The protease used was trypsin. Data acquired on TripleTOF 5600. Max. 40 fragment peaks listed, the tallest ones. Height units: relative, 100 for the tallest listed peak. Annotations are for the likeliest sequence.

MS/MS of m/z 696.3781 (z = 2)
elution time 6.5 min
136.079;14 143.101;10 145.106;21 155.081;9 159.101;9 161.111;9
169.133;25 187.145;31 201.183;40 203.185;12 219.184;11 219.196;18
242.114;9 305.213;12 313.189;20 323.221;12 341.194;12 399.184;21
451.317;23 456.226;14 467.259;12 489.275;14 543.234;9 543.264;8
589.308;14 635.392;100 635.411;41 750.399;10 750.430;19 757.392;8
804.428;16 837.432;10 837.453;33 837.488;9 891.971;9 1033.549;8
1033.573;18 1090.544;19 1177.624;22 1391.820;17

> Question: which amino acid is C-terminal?
Lysine (K).

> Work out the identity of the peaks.
451.317 [y1], 635.411 [y3], 750.430 [y4], 837.453 [y5], 1033.573 [y7], 1177.624 [y9], 589.308 [y9++], 187.145 [a2], 242.114 [internal-SGP], 399.184 [internal-PVSD], 305.213 [intact tag]

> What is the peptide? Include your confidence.
- TISGPVSDPSK(+304.21) (confident, 98%)

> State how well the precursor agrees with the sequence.
Expected m/z 696.3878; deviation -13.9 ppm.

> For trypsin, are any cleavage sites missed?
It has none.

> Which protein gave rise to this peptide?
Glutamine synthetase (Ahy_A05g022752, A0A445D1F4), residues 40 to 50 (shared; other genes: 3).